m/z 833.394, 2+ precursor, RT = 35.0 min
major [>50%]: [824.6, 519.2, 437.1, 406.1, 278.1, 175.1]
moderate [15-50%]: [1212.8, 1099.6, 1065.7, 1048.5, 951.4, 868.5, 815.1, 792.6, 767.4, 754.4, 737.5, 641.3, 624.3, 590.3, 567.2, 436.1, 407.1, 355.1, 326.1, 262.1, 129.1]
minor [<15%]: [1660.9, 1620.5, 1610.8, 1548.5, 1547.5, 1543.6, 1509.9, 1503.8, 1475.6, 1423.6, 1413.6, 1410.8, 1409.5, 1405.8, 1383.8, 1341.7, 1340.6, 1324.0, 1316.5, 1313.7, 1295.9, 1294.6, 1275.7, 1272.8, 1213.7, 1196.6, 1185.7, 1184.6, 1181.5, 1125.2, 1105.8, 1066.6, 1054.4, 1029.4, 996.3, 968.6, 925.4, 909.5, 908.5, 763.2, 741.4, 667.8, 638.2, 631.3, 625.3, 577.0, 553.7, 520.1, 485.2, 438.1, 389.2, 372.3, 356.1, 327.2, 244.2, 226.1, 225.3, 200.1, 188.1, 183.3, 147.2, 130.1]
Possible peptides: {"QENIRINGCAIQC[Trioxidation]R": "likely", "QENIRINGC[Trioxidation]AIQCR": "long shot", "QNEIRINGCAIQC[Trioxidation]R": "long shot"}
Assignments (first sequence): 175.1 -> y1 | 824.6 -> parent-H2O^2 | 437.1 -> y3-NH3 | 326.1 -> y2 | 624.3 -> b5-NH3 | 868.5 -> b7 | 1099.6 -> b10 | 355.1 -> b3-NH3 | 641.3 -> b5 | 737.5 -> b6-NH3 | 567.2 -> y4 | 754.4 -> b6 | 436.1 -> y3-H2O | 908.5 -> b8-NH3 | 1340.6 -> b12 | 1181.5 -> y10 | 925.4 -> b8 | 1184.6 -> a11 | 485.2 -> b4 | 638.2 -> y5 | 909.5 -> b8-NH3 13C | 438.1 -> y3-NH3 13C | 625.3 -> b5-NH3 13C | 1294.6 -> y11 | 1341.7 -> b12 13C

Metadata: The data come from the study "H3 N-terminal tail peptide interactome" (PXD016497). Organism: Xenopus laevis. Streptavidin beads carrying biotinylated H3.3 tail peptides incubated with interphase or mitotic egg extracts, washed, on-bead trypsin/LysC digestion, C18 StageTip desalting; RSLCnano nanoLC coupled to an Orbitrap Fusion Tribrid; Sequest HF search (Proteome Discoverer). The sample: material: egg extract; extract: biotinylated H3.3 N-terminal tail peptide pull-down, streptavidin beads. Digest: trypsin. The technique used to fragment the peptides was HCD. MS2 resolution: low (0.5 m/z tolerance).